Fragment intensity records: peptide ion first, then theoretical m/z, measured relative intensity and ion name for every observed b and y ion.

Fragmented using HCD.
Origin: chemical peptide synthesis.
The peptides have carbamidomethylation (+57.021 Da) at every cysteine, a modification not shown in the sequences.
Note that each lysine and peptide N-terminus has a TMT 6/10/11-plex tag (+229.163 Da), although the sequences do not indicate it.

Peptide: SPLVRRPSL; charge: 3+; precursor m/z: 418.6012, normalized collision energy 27
132.102 / 29 <y1>
219.134 / 6 <y2>
316.187 / 30 <y3>
317.202 / 73 <b1>
364.232 / 6 <y6²⁺>
391.758 / 24 <b5²⁺>
414.255 / 20 <b2>
469.301 / 21 <y8²⁺>
469.809 / 36 <b6²⁺>
472.288 / 21 <y4>
527.339 / 100 <b3>
626.407 / 4 <b4>

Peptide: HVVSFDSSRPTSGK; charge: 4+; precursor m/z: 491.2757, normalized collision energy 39
184.118 / 4 <b1²⁺>
233.652 / 4 <b2²⁺>
283.187 / 3 <b3²⁺>
326.703 / 4 <b4²⁺>
359.718 / 3 <y5²⁺>
367.229 / 100 <b1>
376.276 / 6 <y1>
433.297 / 4 <y2>
466.298 / 54 <b2>
481.285 / 4 <y7²⁺>
520.329 / 6 <y3>
524.801 / 38 <y8²⁺>
565.366 / 7 <b3>
582.315 / 31 <y9²⁺>
621.377 / 4 <y4>
652.398 / 4 <b4>
655.849 / 17 <y10²⁺>
699.365 / 43 <y11²⁺>
718.430 / 20 <y5>
748.899 / 4 <y12²⁺>

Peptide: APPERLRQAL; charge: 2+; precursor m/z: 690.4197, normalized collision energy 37
132.102 / 3 <y1>
203.139 / 3 <y2>
301.207 / 100 <b1>
378.746 / 4 <y6²⁺>
398.260 / 5 <b2>
487.299 / 6 <y4>
491.793 / 3 <y8²⁺>
525.325 / 25 <b7²⁺>
540.320 / 62 <y9²⁺>
589.354 / 9 <b8²⁺>
600.383 / 5 <y5>
624.355 / 15 <b4>
624.872 / 16 <b9²⁺>
756.484 / 14 <y6>
780.457 / 3 <b5>
885.526 / 3 <y7>
982.579 / 6 <y8>
1079.632 / 41 <y9>

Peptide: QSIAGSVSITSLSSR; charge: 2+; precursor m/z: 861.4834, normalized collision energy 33
175.119 / 42 <y1>
349.183 / 12 <y3>
358.229 / 100 <b1>
445.261 / 70 <b2>
558.345 / 68 <b3>
629.382 / 52 <b4>
650.347 / 19 <y6>
686.403 / 19 <b5>
763.431 / 10 <y7>
773.435 / 36 <b6>
850.463 / 23 <y8>
872.504 / 38 <b7>
949.531 / 22 <y9>
959.536 / 28 <b8>
1072.620 / 13 <b9>
1093.585 / 59 <y11>
1164.622 / 72 <y12>
1277.706 / 28 <y13>
1364.738 / 62 <y14>

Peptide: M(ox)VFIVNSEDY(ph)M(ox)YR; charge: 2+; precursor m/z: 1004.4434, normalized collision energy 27
175.119 / 50 <y1>
338.182 / 13 <y2>
377.206 / 72 <b1>
476.274 / 64 <b2>
623.342 / 51 <b3>
728.247 / 100 <y4>
736.427 / 83 <b4>
835.495 / 68 <b5>
843.274 / 29 <y5>
949.538 / 34 <b6>
1059.349 / 34 <y7>
1165.612 / 13 <b8>
1173.392 / 61 <y8>
1272.460 / 51 <y9>
1280.639 / 49 <b9>
1385.544 / 24 <y10>
1532.613 / 38 <y11>
1631.681 / 25 <y12>